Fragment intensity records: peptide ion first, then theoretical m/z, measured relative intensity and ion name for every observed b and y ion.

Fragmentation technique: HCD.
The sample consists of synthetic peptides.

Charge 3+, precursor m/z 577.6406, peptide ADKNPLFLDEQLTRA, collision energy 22
- (187.071 13) [b2]
- (246.156 33) [y2]
- (294.677 13) [y5^2]
- (315.166 7) [b3]
- (320.177 27) [b6^2]
- (347.204 93) [y3]
- (359.198 13) [y6^2]
- (393.711 60) [b7^2]
- (416.712 27) [y7^2]
- (429.209 27) [b4]
- (450.253 40) [b8^2]
- (460.288 100) [y4]
- (473.254 53) [y8^2]
- (507.766 53) [b9^2]
- (526.262 20) [b5]
- (546.788 47) [y9^2]
- (572.288 40) [b10^2]
- (588.346 80) [y5]
- (636.317 40) [b11^2]
- (639.346 87) [b6]
- (651.856 20) [y11^2]
- (692.859 20) [b12^2]
- (717.389 47) [y6]
- (743.383 13) [b13^2]
- (772.925 7) [y13^2]
- (786.414 93) [b7]
- (832.416 100) [y7]
- (899.499 27) [b8]
- (945.500 47) [y8]
- (1014.525 13) [b9]
- (1092.568 33) [y9]
- (1143.568 7) [b10]

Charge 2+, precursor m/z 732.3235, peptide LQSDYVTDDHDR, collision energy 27
- (175.119 8) [y1]
- (242.150 57) [b2]
- (290.146 3) [y2]
- (329.182 9) [b3]
- (427.205 15) [y3]
- (444.209 8) [b4]
- (510.723 3) [y8^2]
- (542.232 12) [y4]
- (568.236 2) [y9^2]
- (607.272 6) [b5]
- (611.752 24) [y10^2]
- (657.259 12) [y5]
- (675.781 14) [y11^2]
- (706.341 5) [b6]
- (758.306 52) [y6]
- (857.375 33) [y7]
- (1020.438 25) [y8]
- (1135.465 16) [y9]
- (1174.501 1) [b10]
- (1222.497 100) [y10]
- (1289.528 2) [b11]
- (1350.556 1) [y11]

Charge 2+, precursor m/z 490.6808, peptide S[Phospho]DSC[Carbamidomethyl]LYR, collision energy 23
- (175.119 51) [y1]
- (283.033 25) [b2]
- (306.152 9) [y4^2]
- (338.182 96) [y2]
- (349.668 19) [y5^2]
- (370.065 13) [b3]
- (451.266 75) [y3]
- (611.297 100) [y4]
- (698.329 64) [y5]

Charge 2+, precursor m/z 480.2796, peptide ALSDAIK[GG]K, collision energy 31
- (147.113 4) [y1]
- (185.128 35) [b2]
- (272.160 5) [b3]
- (387.187 8) [b4]
- (388.219 2) [y6^2]
- (389.251 40) [y2]
- (444.761 3) [y7^2]
- (458.225 3) [b5]
- (502.335 15) [y3]
- (573.372 24) [y4]
- (688.399 21) [y5]
- (775.431 100) [y6]
- (888.515 2) [y7]

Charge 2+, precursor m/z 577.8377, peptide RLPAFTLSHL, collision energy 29
- (132.102 1) [y1]
- (269.161 50) [y2]
- (270.192 4) [b2]
- (343.703 1) [b6^2]
- (356.193 20) [y3]
- (400.245 3) [b7^2]
- (438.282 3) [b4]
- (443.761 5) [b8^2]
- (469.277 4) [y4]
- (512.290 41) [b9^2]
- (570.325 5) [y5]
- (585.351 9) [b5]
- (686.398 13) [b6]
- (717.393 2) [y6]
- (799.482 33) [b7]
- (885.483 7) [y8]
- (886.515 100) [b8]
- (998.567 3) [y9]
- (1023.573 3) [b9]

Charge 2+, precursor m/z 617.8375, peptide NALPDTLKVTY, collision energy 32
- (182.081 11) [y1]
- (186.087 86) [b2]
- (283.129 13) [y2]
- (299.171 100) [b3]
- (382.197 1) [y3]
- (468.755 31) [y8^2]
- (510.292 20) [y4]
- (525.297 4) [y9^2]
- (612.299 1) [b6]
- (623.376 5) [y5]
- (724.424 10) [y6]
- (839.451 6) [y7]
- (936.504 57) [y8]
- (952.546 3) [b9]
- (1049.588 4) [y9]
- (1053.594 2) [b10]

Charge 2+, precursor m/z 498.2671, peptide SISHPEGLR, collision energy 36
- (175.119 15) [y1]
- (201.123 8) [b2]
- (286.164 4) [y5^2]
- (288.155 2) [b3]
- (345.224 12) [y3]
- (354.693 8) [y6^2]
- (398.209 5) [y7^2]
- (425.214 4) [b4]
- (454.751 2) [y8^2]
- (474.267 4) [y4]
- (571.320 100) [y5]
- (708.379 10) [y6]
- (795.411 29) [y7]

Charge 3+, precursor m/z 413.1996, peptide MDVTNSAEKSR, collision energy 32
- (175.119 20) [y1]
- (247.075 46) [b2]
- (262.151 24) [y2]
- (295.666 6) [y5^2]
- (339.182 20) [y6^2]
- (346.143 2) [b3]
- (390.246 37) [y3]
- (396.204 36) [y7^2]
- (446.728 100) [y8^2]
- (496.262 29) [y9^2]
- (519.289 49) [y4]
- (553.775 31) [y10^2]
- (590.326 54) [y5]
- (677.358 87) [y6]
- (791.401 75) [y7]
- (892.448 72) [y8]

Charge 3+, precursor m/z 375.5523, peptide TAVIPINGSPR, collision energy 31
- (173.092 51) [b2]
- (175.119 95) [y1]
- (272.160 100) [b3]
- (370.706 14) [y7^2]
- (385.245 36) [b4]
- (416.225 25) [y4]
- (482.297 11) [b5]
- (530.268 90) [y5]
- (643.352 13) [y6]
- (740.405 16) [y7]

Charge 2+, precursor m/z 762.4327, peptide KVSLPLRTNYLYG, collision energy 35
- (228.171 24) [b2]
- (239.103 54) [y2]
- (315.203 11) [b3]
- (352.187 2) [y3]
- (428.287 15) [b4]
- (505.311 13) [b9^2]
- (586.843 41) [b10^2]
- (643.385 24) [b11^2]
- (724.917 4) [b12^2]
- (794.525 2) [b7]
- (886.442 4) [y7]
- (999.526 4) [y8]
- (1009.615 9) [b9]
- (1096.579 100) [y9]
- (1172.679 15) [b10]
- (1209.663 13) [y10]
- (1285.763 13) [b11]
- (1296.695 72) [y11]
- (1395.763 15) [y12]

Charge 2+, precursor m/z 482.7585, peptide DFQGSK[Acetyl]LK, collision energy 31
- (147.113 10) [y1]
- (259.171 1) [y4^2]
- (260.197 17) [y2]
- (263.103 20) [b2]
- (351.711 3) [y6^2]
- (391.161 4) [b3]
- (430.302 9) [y3]
- (448.183 1) [b4]
- (517.334 11) [y4]
- (574.356 100) [y5]
- (702.414 38) [y6]

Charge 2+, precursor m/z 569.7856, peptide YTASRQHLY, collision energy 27
- (182.081 3) [y1]
- (265.118 11) [b2]
- (295.165 18) [y2]
- (422.707 73) [b7^2]
- (432.224 5) [y3]
- (437.730 11) [y7^2]
- (479.249 100) [b8^2]
- (488.254 36) [y8^2]
- (560.283 1) [y4]
- (579.289 4) [b5]
- (707.347 9) [b6]
- (716.384 2) [y5]
- (803.416 9) [y6]
- (844.406 54) [b7]
- (874.453 32) [y7]
- (957.490 2) [b8]
- (975.501 10) [y8]

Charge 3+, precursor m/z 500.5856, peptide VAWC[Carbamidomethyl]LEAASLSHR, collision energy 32
- (171.113 43) [b2]
- (175.119 37) [y1]
- (200.109 3) [y3^2]
- (256.651 4) [y4^2]
- (300.167 12) [y5^2]
- (312.178 19) [y2]
- (335.685 9) [y6^2]
- (357.192 4) [b3]
- (371.204 4) [y7^2]
- (399.210 73) [y3]
- (492.267 25) [y9^2]
- (512.294 38) [y4]
- (517.223 14) [b4]
- (572.282 53) [y10^2]
- (599.326 100) [y5]
- (630.307 4) [b5]
- (665.322 24) [y11^2]
- (670.363 83) [y6]
- (700.841 21) [y12^2]
- (741.400 93) [y7]
- (759.349 8) [b6]
- (830.387 4) [b7]
- (870.443 89) [y8]
- (983.527 71) [y9]
- (1143.557 34) [y10]